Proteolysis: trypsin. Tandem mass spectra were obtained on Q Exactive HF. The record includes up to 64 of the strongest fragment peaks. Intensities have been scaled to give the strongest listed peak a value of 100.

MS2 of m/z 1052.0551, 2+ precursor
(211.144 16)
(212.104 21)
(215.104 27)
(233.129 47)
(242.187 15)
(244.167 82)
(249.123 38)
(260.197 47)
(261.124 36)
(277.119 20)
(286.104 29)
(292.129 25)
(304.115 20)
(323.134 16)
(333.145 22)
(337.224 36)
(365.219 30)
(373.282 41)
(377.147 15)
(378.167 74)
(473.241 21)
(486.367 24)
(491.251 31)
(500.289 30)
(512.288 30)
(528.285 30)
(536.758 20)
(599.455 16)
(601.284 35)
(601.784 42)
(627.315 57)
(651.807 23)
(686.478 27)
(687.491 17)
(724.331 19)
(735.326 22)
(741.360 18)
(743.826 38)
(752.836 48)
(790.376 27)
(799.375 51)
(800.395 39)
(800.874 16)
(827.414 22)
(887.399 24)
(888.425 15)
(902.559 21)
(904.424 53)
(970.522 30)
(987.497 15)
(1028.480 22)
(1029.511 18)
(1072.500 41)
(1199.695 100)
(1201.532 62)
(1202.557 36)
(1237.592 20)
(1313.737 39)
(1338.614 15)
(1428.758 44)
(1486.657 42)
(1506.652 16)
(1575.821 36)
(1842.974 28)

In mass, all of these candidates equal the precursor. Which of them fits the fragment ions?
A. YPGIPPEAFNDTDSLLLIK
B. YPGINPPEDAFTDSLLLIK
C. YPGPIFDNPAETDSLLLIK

Result: C, YPGPIFDNPAETDSLLLIK.

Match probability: 99%
Identified fragments: y2 at 260.197; y3 at 373.282; y4 at 486.367; y5 at 599.455; y6 at 686.478; y8 at 902.559; y11 at 1199.695; y12 at 1313.737; y13 at 1428.758; y14 at 1575.821; y17 at 1842.974; y18^2 at 970.522; b2 at 261.124; b5 at 528.285; b7 at 790.376; b8 at 904.424; b10 at 1072.500; y2-18 at 242.187; b8-17 at 887.399; b14-18 at 1486.657; a2 at 233.129; a5 at 500.289; internal TDS-18 at 286.104; internal TDS at 304.115; internal PGPI at 365.219; internal FDN at 377.147; internal PIFD at 473.241; internal PGPIF at 512.288; internal PGPIFD at 627.315